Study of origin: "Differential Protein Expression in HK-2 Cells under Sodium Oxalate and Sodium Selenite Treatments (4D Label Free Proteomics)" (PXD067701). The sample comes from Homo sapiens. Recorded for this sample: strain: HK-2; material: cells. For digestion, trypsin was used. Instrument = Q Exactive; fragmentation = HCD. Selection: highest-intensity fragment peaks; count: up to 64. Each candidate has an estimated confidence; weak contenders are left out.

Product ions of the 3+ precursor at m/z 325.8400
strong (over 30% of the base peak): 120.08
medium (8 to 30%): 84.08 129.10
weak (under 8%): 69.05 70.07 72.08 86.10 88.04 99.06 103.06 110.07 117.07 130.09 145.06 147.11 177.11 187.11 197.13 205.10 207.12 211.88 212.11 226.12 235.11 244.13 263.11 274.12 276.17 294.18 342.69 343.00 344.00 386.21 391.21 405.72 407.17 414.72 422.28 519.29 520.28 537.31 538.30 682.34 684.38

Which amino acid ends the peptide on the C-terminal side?
Lysine, written K.

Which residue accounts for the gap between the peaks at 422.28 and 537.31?
With a residue mass of 115.03, aspartate (D) matches the gap of 115.03.

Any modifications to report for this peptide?
No reportable modification.

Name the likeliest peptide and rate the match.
{"FGSFDKFK": "near certain, 99%"}

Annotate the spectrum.
mz,ion
147.11,y1+
294.18,y2+
422.28,y3+
537.31,y4+
684.38,y5+
342.69,y5++
386.21,y6++
414.72,y7++
205.10,b2+
129.10,y1-H2O+
130.09,y1-NH3+
276.17,y2-H2O+
519.29,y4-H2O+
520.28,y4-NH3+
405.72,y7-H2O++
274.12,b3-H2O+
177.11,a2+
117.07,GS-CO internal
145.06,GS internal
207.12,SF-CO internal
235.11,SF internal
244.13,DK internal
263.11,FD internal
391.21,FDK internal
84.08,imm K-NH3
88.04,imm D
120.08,imm F